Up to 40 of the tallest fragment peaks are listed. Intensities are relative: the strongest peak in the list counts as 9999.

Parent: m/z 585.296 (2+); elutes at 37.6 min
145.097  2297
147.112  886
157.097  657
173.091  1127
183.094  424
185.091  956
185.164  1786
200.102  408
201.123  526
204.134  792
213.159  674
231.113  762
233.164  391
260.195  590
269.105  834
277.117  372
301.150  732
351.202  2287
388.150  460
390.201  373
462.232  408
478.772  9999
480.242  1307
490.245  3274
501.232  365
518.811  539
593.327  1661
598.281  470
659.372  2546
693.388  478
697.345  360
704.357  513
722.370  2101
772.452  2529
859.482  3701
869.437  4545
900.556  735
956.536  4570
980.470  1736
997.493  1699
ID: TAQFELEFGK
Estimated probability: 0.99
Share of listed intensity explained: 44%
Observed mass: 1168.577 Da
Fragment matches: 145.097 [a2] | 147.112 [y1] | 173.091 [b2] | 200.102 [AQ internal] | 204.134 [y2] | 277.117 [FE internal] | 301.150 [b3] | 351.202 [y3] | 390.201 [FEL internal] | 462.232 [y4-H2O] | 480.242 [y4] | 490.245 [y8-H2O^2] | 593.327 [y5] | 704.357 [y6-H2O] | 722.370 [y6] | 869.437 [y7] | 980.470 [y8-NH3] | 997.493 [y8]

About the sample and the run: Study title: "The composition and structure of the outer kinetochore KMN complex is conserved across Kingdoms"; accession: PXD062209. The sample was sourced from Arabidopsis thaliana. Conditions of this sample: material: cell suspension culture; extract: GSrhino affinity purification, on-bead digest. The digest was prepared with trypsin. The instrument in this experiment was Q Exactive.